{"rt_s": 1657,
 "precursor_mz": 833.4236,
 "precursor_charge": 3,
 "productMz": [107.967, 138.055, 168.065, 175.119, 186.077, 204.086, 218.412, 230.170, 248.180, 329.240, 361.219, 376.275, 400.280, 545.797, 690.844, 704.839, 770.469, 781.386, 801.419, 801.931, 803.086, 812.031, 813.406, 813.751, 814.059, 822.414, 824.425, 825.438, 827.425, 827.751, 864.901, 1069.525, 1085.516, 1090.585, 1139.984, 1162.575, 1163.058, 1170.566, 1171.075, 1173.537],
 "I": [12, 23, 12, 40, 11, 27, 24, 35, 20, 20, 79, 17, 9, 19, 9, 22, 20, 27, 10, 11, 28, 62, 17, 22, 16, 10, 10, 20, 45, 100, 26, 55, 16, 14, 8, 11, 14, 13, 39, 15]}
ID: (tmt)-VAQLEAQC(cam)QEPC(cam)K(tmt)DSVR with a sodium ion in place of a proton (+21.982 Da) (unlocalised) 0.40 or none of these 0.60
Precursor neutral mass: 2497.249 Da
Assignments: [(175.119, "y1 +R"), (361.219, "y3 +SV"), (1090.585, "y7"), (545.797, "y7 2+"), (864.901, "y12 2+"), (1085.516, "y16 2+"), (329.240, "b1 +(tmt)-V"), (400.280, "b2 +A"), (770.469, "b5 +QLE"), (1069.525, "b14 2+"), (1162.575, "b16 2+ +SV"), (827.425, "precursor-H2O 3+"), (827.751, "precursor-NH3 3+"), (230.170, "whole tag")]

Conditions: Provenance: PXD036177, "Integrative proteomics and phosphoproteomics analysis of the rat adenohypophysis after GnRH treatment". Origin (species): Rattus norvegicus. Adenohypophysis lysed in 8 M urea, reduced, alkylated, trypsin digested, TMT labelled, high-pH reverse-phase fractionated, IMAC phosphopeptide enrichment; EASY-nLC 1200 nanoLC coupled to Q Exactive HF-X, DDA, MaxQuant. Sample conditions: material: adenohypophysis; multiplexed conditions: negative control and GnRH (gonadorelin) treated. Protease: trypsin. The method of fragmentation was HCD.